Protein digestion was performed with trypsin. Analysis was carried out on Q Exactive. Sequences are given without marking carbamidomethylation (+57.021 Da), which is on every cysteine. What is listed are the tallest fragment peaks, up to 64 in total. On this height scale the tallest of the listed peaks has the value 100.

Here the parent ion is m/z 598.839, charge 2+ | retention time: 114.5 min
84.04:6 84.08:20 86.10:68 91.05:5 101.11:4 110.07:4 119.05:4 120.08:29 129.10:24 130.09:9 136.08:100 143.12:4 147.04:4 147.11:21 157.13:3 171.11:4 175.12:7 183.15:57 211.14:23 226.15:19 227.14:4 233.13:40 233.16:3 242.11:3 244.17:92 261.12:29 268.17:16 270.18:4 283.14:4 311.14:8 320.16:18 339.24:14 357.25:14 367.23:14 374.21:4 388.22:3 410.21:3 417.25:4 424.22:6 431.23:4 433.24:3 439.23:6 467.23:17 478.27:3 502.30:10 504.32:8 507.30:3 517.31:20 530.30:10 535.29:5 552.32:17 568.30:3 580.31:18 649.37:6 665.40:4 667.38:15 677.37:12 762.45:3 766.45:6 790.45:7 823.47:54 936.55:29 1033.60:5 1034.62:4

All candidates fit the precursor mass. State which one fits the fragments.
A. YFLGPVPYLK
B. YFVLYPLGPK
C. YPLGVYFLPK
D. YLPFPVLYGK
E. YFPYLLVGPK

Result: C, YPLGVYFLPK. In terms of matched b and y ions, the counts are 6 for A, 6 for B, 14 for C, 5 for D and 5 for E.

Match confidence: confident, 99%
Assignments:
84.08 → immonium K-NH3
86.10 → immonium L/I
101.11 → immonium K
120.08 → immonium F
129.10 → y1-H2O
130.09 → y1-NH3
136.08 → immonium Y
143.12 → internal LG-CO
147.11 → y1
171.11 → internal LG
183.15 → internal PL-CO
211.14 → internal PL
226.15 → y2-H2O
227.14 → y2-NH3
233.13 → a2
244.17 → y2
261.12 → b2
268.17 → internal PLG
270.18 → internal LGV
283.14 → internal YF-CO
311.14 → internal YF
320.16 → internal GVY
339.24 → y3-H2O
357.25 → y3
367.23 → internal PLGV
374.21 → b3
410.21 → internal VYF
424.22 → internal YFL
431.23 → b4
433.24 → internal LGVY
467.23 → internal GVYF
502.30 → a5
504.32 → y4
517.31 → y9 2+
530.30 → b5
667.38 → y5
677.37 → internal PLGVYF
766.45 → y6
823.47 → y7
936.55 → y8
1033.60 → y9